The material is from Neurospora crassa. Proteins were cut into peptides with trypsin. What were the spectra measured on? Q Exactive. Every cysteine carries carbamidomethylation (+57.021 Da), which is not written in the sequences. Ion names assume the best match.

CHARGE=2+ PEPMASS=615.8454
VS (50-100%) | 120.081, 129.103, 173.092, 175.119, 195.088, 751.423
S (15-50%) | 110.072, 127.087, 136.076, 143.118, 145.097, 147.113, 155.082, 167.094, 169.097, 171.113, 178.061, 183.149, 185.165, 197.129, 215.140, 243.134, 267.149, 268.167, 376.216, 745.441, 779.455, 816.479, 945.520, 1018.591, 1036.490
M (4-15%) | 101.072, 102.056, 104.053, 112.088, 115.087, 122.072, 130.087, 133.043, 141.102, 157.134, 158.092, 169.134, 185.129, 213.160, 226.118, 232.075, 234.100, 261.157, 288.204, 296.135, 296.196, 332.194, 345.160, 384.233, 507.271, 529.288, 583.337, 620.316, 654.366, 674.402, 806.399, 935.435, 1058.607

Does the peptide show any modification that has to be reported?
No modification to report.

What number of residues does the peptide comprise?
11 residues in total.

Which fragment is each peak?
175.119 y_1 +R, 288.204 y_2 +L, 674.402 y_5 +CLL, 745.441 y_6 +A, 816.479 y_7 +A, 945.520 y_8 +E, 1058.607 y_9 +I, 173.092 b_2 +TA, 158.092 y_1-NH3, 155.082 b_2-H2O, 268.167 b_3-H2O, 145.097 a_2, 345.160 int. ACL, 102.056 Imm-E, 112.088 Imm-R-NH3, 133.043 Imm-C(cam)

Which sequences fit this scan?
TAIEAACLLLR
Certainty: 0.99

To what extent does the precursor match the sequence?
Expected m/z 615.8474; deviation -3.2 ppm.

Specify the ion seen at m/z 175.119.
At m/z 175.119: y_1, corresponding to the last residue (R), charge 1+.

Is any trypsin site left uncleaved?
It has none.

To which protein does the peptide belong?
T-complex protein 1 subunit gamma (NCU01843, F5HG81), residues 507 to 517.